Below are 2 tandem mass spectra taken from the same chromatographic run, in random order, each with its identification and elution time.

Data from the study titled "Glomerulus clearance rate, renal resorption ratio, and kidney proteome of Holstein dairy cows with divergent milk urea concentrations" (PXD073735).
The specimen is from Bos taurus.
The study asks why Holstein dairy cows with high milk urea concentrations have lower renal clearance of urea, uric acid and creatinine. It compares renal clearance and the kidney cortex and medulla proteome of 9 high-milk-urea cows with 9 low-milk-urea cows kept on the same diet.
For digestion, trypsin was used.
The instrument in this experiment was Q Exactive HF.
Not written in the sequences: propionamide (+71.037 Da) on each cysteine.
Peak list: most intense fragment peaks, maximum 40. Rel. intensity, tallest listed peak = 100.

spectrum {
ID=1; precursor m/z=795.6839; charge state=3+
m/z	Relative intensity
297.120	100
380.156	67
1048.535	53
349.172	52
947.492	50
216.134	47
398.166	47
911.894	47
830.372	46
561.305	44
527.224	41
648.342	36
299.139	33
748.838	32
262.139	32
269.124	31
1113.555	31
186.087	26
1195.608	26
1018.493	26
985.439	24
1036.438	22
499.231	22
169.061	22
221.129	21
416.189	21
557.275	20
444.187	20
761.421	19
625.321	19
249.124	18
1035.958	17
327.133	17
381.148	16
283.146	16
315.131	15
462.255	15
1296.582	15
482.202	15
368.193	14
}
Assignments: [(262.139, "y2 +KD"), (349.172, "y3 +S"), (462.255, "y4 +L"), (625.321, "y5 +Y"), (1018.493, "y8 +HQQ"), (1296.582, "y10 +DY"), (748.838, "y12(2+) +AE"), (830.372, "y13(2+) +Y"), (911.894, "y14(2+) +Y"), (985.439, "y15(2+) +F"), (1035.958, "y16(2+) +T"), (315.131, "b3 +EGQ"), (368.193, "y6-H2O(2+)"), (169.061, "b2-H2O"), (297.120, "b3-H2O"), (398.166, "b4-H2O"), (186.087, "internal GQ"), (216.134, "internal SK"), (221.129, "internal TF-CO"), (249.124, "internal TF"), (299.139, "internal YY-CO"), (327.133, "internal YY")]
Sequences that fit: {"EGQTFYYAEDYHQQYLSKD": 0.99}
Retention time: 50.8 min

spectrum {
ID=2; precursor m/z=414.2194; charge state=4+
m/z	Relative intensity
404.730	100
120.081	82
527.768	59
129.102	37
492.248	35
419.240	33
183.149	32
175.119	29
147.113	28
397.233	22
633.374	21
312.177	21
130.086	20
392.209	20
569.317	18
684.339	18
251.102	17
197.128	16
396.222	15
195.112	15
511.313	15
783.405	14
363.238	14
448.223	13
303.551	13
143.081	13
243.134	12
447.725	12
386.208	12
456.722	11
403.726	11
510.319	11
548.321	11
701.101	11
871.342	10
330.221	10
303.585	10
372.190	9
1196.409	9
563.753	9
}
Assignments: [(175.119, "y1 +R"), (312.177, "y2 +H"), (569.317, "y4 +KE"), (684.339, "y5 +D"), (783.405, "y6 +V"), (392.209, "y6(2+)"), (456.722, "y7(2+) +Q[Deamidated]"), (492.248, "y8(2+) +A"), (527.768, "y9(2+) +A"), (243.134, "b2 +EL"), (447.725, "y7-H2O(2+)"), (448.223, "y7-NH3(2+)"), (372.190, "b3-H2O"), (143.081, "internal AA"), (120.081, "immonium F")]
Sequences that fit: {"ELFPIAAQ[Deamidated]VDKEHR": 0.98}
Retention time: 51.9 min